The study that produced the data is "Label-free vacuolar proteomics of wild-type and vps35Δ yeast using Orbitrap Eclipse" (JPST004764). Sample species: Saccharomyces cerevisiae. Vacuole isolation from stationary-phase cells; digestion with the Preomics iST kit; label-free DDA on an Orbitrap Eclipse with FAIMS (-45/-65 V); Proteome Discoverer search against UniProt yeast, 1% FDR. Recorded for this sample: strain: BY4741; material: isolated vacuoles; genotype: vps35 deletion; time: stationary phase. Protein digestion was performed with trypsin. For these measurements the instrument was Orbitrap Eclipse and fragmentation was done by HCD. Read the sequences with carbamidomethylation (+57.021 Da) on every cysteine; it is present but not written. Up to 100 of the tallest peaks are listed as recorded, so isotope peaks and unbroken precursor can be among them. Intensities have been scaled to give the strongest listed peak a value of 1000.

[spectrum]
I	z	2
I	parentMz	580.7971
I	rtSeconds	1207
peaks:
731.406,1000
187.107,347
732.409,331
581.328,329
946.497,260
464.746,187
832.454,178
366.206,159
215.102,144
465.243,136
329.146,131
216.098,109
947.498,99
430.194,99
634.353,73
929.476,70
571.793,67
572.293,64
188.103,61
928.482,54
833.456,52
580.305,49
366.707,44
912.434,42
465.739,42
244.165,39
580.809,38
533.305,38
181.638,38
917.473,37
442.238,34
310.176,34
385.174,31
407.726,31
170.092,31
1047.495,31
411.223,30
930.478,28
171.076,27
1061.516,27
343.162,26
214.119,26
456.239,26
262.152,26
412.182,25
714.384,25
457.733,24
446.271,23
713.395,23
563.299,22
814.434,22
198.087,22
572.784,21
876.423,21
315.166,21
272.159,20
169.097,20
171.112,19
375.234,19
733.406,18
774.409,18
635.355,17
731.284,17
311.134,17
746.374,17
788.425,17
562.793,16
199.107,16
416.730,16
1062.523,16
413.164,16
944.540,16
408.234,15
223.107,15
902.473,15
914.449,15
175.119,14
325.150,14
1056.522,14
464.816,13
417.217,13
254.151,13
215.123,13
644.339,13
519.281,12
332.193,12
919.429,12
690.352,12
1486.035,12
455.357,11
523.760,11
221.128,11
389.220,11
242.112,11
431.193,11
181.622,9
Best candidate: DVNTPTSAISR
Confidence in the match: high, 99%
Modified residues: none | Molecular formula: C47H81N15O19 | Calculated mass: 1159.5833 Da | Mass error: -3.2 ppm | Source protein: 1,3-beta-glucanosyltransferase GAS5 (GAS5, Q08193) | Location: 114-124 | Measured neutral mass: 1159.580 Da | Residues whose order the peaks leave open: D1-V2
Matched peaks: y7 at 731.41, a2 at 187.11, y7 M+1 at 732.41, y9 at 946.50, y9-18(2+) at 464.75, y8 at 832.45, y7(2+) at 366.21, b2 at 215.10, y9-18(2+) M+1 at 465.24, b3 at 329.15, internal NT at 216.10, y9 M+1 at 947.50, b4 at 430.19, y6 at 634.35, y9-17 at 929.48, parent-18(2+) at 571.79, parent-18(2+) M+1 at 572.29, internal NT-28 at 188.10, y9-18 at 928.48, y8 M+1 at 833.46, y7(2+) M+1 at 366.71, y5 at 533.31, y8-18(2+) at 407.73, y9-17 M+1 at 930.48, internal VN at 214.12, y2 at 262.15, b4-18 at 412.18, y7-17 at 714.38, y4 at 446.27, y7-18 at 713.40, internal NT-18 at 198.09, internal VNT at 315.17, internal SAI at 272.16, internal TP-28 at 171.11, y3 at 375.23, y7 M+2 at 733.41, y6 M+1 at 635.36, b3-18 at 311.13, internal TP at 199.11, y8(2+) at 416.73, b4-17 at 413.16, y1 at 175.12, internal SAI-18 at 254.15